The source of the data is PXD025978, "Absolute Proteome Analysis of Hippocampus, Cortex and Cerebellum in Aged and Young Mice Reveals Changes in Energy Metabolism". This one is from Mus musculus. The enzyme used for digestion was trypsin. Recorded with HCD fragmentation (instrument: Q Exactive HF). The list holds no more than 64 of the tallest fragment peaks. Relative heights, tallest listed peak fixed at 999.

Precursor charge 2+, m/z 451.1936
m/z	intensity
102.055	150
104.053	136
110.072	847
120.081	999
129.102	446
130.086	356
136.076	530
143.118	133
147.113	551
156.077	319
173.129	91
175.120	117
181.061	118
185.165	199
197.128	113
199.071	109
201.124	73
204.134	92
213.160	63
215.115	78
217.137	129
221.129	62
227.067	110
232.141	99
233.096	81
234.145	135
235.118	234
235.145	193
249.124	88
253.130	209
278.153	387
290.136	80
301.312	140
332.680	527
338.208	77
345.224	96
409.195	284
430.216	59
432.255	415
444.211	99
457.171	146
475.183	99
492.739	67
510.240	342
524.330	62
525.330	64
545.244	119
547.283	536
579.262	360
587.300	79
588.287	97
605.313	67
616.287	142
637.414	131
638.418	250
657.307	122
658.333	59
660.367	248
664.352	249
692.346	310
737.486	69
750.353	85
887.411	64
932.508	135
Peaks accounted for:
147.113 → y(1)+
278.153 → y(2)+
409.195 → y(3)+
510.240 → y(4)+
657.307 → y(5)+
129.102 → y(1)-H2O+
130.086 → y(1)-NH3+
227.067 → b(2)-H2O+
475.183 → b(4)-H2O+
102.055 → a(1)+
104.053 → immonium M
120.081 → immonium F
Candidates, best first:
  EDFTMMK (99%)
Formula: C38H60N8O13S2; Calculated monoisotopic mass: 900.3721 Da; Mass error: +0.6 ppm